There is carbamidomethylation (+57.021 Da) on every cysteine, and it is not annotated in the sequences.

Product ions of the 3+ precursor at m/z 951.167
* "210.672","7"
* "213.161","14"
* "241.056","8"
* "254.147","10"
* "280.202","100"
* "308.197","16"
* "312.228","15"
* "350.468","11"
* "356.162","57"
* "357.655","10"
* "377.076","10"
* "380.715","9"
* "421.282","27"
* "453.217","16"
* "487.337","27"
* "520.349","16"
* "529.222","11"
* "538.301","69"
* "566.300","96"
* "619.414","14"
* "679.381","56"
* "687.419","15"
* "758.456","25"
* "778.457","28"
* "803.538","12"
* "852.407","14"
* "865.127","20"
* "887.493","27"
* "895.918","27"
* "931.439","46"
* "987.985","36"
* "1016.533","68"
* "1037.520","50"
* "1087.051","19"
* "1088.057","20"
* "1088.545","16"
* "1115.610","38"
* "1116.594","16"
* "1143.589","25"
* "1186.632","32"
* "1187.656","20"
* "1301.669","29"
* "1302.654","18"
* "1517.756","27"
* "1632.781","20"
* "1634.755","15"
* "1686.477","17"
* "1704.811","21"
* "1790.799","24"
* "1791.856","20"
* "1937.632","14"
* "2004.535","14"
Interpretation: [Gln->pyro-Glu]-QFPPILVVLASADSEDAVEEAAEALRK (confidence 99%)
Modifications: cyclisation to pyroglutamate on the N-terminus; Theoretical neutral mass: 2850.4651 Da; Matched intensity: 71%; Bonds covered: 20 of 26
Ions assigned:
566.300	b5
538.301	a5
1016.533	y9
356.162	b3
679.381	b6
1037.520	y20 2+
931.439	y18 2+
1115.610	y10
987.985	y19 2+
1186.632	y11
1301.669	y12
778.457	b7
895.918	y17 2+
487.337	y4
1517.756	y14
421.282	internal-PPIL
887.493	y8
758.456	y7
1143.589	y22 2+
865.127	y25 3+
1632.781	y15
1087.051	y21 2+
453.217	b4
520.349	internal-PPILV
308.197	internal-PPI
687.419	y6
312.228	internal-LVV
852.407	y16 2+
213.161	internal-LV
619.414	internal-PPILVV

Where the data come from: Sample from Sus scrofa domesticus. The sample: material: decellularized heart extracellular matrix hydrogel. Digestion of the proteins employed trypsin. Instrument = Q Exactive HF; fragmentation = HCD.